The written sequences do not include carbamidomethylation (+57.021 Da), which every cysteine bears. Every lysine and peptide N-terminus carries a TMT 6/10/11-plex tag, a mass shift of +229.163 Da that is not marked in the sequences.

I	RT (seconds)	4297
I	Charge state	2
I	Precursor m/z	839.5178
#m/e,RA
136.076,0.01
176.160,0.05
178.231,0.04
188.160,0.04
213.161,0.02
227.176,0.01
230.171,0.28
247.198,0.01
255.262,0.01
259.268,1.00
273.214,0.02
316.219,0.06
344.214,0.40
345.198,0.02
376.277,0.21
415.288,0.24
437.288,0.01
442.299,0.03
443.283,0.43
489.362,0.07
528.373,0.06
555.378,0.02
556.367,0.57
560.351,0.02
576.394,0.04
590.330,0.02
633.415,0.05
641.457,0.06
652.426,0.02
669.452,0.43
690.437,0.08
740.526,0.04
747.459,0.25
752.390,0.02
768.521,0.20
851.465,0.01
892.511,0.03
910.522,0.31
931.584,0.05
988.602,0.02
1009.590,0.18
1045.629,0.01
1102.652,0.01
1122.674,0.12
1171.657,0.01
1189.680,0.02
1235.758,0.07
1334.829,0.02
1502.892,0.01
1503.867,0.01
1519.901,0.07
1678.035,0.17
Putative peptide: NVLLVYGGGSIK
Match confidence: high
Mods: only the fixed ones
Molecular formula: C72[13C]8H134N16[15N]2O20
Theoretical neutral mass: 1677.0231 Da
Matched intensity: 76%
Cleavages seen: 11 of 11
Residues the ladder does not order: none
Fragment matches:
- 376.277: y1
- 489.362: y2
- 576.394: y3
- 633.415: y4
- 690.437: y5
- 747.459: y6
- 910.522: y7
- 1009.590: y8
- 1122.674: y9
- 1235.758: y10
- 1334.829: y11
- 344.214: b1
- 443.283: b2
- 556.367: b3
- 669.452: b4
- 768.521: b5
- 931.584: b6
- 988.602: b7
- 1045.629: b8
- 1102.652: b9
- 1189.680: b10
- 892.511: y7-H2O
- 652.426: b4-NH3
- 316.219: a1
- 415.288: a2
- 528.373: a3
- 641.457: a4
- 740.526: a5
- 1678.035: p
- 213.161: int(VL)
- 227.176: int(LL)
- 136.076: immonium Y
- 230.171: whole tag

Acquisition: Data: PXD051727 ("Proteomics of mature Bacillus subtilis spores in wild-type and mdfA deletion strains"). Material from Bacillus subtilis PY79 was analysed. Sample conditions: strain: PY79; material: mature spores; extract: high pH reversed-phase peptide fraction; fraction: 8. Protein cleavage by trypsin. The mass spectrometer used for acquisition was Orbitrap Fusion.